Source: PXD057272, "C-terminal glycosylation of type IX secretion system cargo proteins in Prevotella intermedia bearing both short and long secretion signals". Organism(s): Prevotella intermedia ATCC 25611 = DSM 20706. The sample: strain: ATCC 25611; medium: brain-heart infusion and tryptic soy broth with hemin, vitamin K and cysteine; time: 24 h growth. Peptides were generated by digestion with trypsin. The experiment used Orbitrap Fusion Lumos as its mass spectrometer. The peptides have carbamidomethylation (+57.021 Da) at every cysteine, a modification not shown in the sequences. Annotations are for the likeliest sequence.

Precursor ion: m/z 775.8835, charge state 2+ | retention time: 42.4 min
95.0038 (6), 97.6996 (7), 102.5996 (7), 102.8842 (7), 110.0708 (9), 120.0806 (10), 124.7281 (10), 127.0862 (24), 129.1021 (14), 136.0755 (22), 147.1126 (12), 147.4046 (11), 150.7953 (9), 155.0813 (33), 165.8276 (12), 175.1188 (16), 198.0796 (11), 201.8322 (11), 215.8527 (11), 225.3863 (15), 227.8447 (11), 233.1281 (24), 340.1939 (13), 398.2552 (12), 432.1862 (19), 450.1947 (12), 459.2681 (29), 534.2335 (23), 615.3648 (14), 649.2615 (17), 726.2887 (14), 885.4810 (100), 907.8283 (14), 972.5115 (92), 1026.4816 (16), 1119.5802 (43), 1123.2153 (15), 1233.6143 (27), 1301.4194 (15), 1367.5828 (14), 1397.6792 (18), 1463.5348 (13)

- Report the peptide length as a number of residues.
  It contains 14 residues.

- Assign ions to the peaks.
    175.12 y1
  459.27 y4
  885.48 y8
  972.51 y9
  1119.58 y10
  1233.61 y11
  155.08 b2
  432.19 b4
  649.26 b6-NH3
  127.09 a2
  120.08 Imm-F
  136.08 Imm-Y

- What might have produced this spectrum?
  {"GPYNFSPTLDINGR": 0.99}

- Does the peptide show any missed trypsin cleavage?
  None present.

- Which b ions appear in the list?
  b2 and b4.

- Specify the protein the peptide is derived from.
  Cell surface protein SprA (sprA, A0A2D3L602), residues 957 to 970 (other genes whose proteins hold it: 2).